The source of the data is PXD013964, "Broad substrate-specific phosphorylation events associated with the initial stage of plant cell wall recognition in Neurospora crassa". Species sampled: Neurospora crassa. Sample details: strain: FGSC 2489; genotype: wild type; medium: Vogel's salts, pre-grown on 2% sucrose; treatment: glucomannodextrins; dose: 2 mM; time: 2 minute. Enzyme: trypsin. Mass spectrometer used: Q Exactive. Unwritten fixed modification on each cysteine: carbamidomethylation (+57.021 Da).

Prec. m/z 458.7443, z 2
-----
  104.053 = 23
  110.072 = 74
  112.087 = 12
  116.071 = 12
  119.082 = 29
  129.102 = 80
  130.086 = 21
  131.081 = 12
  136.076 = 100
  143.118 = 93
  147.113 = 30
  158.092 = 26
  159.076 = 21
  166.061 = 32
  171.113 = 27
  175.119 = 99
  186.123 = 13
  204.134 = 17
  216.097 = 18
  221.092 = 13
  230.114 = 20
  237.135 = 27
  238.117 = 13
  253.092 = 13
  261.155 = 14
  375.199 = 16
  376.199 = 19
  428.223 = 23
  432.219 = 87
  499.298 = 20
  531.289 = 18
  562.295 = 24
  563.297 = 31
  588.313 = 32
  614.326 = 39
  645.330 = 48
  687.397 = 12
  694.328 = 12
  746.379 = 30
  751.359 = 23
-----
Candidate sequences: {"GLTGGVGGGGGK": 0.99}
Molecular formula: C37H65N13O14
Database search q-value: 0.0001
Organism: Neurospora crassa
Measured neutral mass: 915.474 Da
Fragment assignments:
y1-H2O	129.102
y1-NH3	130.086
a2	143.118
y1	147.113
b2	171.113
y2-H2O	186.123
y2	204.134
internal TGG	216.097
y3	261.155
y5	375.199
y6	432.219
y7	531.289
y8	588.313
y9	645.330
y10	746.379